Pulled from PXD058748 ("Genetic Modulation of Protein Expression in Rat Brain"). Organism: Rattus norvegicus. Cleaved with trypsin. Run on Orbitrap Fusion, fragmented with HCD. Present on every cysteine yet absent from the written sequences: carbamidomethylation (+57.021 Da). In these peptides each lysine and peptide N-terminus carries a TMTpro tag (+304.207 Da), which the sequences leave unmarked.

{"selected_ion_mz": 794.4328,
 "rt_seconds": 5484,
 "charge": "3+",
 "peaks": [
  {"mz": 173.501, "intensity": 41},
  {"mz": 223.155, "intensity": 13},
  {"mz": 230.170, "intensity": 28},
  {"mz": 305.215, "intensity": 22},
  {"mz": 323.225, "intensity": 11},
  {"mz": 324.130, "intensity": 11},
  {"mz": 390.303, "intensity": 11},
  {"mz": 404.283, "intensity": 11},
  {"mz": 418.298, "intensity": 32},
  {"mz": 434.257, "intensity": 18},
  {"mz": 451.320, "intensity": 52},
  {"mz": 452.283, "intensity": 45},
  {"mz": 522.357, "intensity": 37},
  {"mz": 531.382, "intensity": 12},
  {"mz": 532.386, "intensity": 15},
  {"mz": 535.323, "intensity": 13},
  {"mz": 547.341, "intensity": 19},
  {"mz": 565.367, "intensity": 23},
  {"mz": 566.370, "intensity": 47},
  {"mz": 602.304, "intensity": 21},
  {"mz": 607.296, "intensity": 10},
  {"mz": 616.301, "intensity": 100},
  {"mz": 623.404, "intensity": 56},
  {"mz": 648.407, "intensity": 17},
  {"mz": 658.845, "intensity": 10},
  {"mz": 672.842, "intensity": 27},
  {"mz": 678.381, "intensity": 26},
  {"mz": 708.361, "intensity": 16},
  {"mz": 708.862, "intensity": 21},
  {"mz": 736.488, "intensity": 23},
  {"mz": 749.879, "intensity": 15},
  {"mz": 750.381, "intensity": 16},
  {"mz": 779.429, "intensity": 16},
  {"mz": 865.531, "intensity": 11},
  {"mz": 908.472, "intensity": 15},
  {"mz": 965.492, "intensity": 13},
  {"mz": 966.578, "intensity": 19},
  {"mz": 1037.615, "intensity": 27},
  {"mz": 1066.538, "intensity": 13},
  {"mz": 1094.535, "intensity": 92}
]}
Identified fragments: y1 (451.320); y2 (522.357); y3 (623.404); y4 (736.488); y5 (865.531); y6 (966.578); y7 (1037.615); b1 (434.257); b2 (547.341); b3 (678.381); b4 (779.429); b5 (908.472); b6 (965.492); b7 (1094.535); b8^2 (616.301); b9^2 (672.842); b10^2 (708.361); b8-H2O^2 (607.296); b11-H2O^2 (749.879); a7 (1066.538); int(GEH) (324.130); tag ion (305.215); b10^2 M+1 (708.862); b11-H2O^2 M+1 (750.381)
Best candidate: ELMTEGEHIATEITAK, 99%
Monoisotopic mass: 2380.2805 Da | Precursor error: -1.7 ppm | Bond coverage: 15 of 15 | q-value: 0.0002 | Measured neutral mass: 2380.277 Da | Order not fixed by the main ion series: none